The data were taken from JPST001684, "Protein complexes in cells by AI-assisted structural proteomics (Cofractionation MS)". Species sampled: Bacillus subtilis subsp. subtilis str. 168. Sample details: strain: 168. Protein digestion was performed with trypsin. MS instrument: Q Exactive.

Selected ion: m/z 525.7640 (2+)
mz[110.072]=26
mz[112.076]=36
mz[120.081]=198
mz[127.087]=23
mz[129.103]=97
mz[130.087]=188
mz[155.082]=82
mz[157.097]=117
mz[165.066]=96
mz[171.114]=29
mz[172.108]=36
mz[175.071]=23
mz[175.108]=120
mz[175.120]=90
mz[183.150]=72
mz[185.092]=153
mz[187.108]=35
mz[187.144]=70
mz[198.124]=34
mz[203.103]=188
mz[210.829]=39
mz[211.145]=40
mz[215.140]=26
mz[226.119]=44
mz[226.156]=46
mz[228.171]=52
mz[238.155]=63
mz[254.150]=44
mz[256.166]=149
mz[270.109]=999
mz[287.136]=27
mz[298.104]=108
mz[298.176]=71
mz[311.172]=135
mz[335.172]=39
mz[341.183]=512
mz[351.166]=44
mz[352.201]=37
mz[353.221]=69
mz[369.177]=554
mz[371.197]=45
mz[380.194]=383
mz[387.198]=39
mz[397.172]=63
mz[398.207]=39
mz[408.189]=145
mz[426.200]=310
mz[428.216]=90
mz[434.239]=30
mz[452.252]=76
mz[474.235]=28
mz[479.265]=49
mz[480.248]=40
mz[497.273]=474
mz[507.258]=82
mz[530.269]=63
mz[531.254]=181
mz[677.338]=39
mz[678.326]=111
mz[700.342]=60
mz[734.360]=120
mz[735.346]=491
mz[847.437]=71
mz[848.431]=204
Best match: TTIGFGSPN[+0.9840]R - probable
Modified residues: deamidation on N9; Calculated mass: 1049.5142 Da; Precursor mass error: -0.7 ppm; Share of listed intensity explained: 23%; Bond coverage: 7 of 9; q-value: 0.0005; From protein: Transketolase (tkt, P45694); Organism: Bacillus subtilis; Measured neutral mass: 1049.513 Da; Residues the ladder does not order: P8-N9
Annotation:
120.081	imm F
175.108	a2
175.120	y1
185.092	b2-H2O
203.103	b2
298.176	b3-H2O
387.198	y3
474.235	y4
531.254	y5
678.326	y6
735.346	y7
848.431	y8